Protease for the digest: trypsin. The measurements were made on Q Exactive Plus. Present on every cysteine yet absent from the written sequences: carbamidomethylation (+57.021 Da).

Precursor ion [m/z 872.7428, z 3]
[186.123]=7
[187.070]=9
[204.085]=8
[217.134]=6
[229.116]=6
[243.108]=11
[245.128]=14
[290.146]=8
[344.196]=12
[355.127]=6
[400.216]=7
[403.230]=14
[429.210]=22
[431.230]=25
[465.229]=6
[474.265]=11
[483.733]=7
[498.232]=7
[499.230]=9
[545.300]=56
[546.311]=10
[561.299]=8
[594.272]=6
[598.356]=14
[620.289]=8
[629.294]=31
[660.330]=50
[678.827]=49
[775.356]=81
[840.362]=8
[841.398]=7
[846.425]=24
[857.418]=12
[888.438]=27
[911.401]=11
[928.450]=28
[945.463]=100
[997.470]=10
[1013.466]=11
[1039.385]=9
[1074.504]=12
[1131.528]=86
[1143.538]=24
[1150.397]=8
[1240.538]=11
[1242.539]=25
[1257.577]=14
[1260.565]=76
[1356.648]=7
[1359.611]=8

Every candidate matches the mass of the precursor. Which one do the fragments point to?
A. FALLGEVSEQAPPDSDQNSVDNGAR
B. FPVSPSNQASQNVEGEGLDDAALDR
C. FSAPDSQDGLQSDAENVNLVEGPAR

FPVSPSNQASQNVEGEGLDDAALDR, labeled B. The counts of b and y ions that match are 0 for A, 19 for B and 0 for C.

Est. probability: 98%
Marked peaks: 187.070 int EG, 217.134 a2, 229.116 int VE, 243.108 int NQ, 245.128 b2, 290.146 y2, 344.196 b3, 403.230 y3, 429.210 int SQNV, 431.230 b4, 474.265 y4, 498.232 int PSNQA, 545.300 y5, 660.330 y6, 775.356 y7, 857.418 b8, 888.438 y8, 928.450 b9, 945.463 y9, 997.470 b10-H2O, 1074.504 y10, 1131.528 y11, 1143.538 b11, 1257.577 b12, 1260.565 y12, 1356.648 b13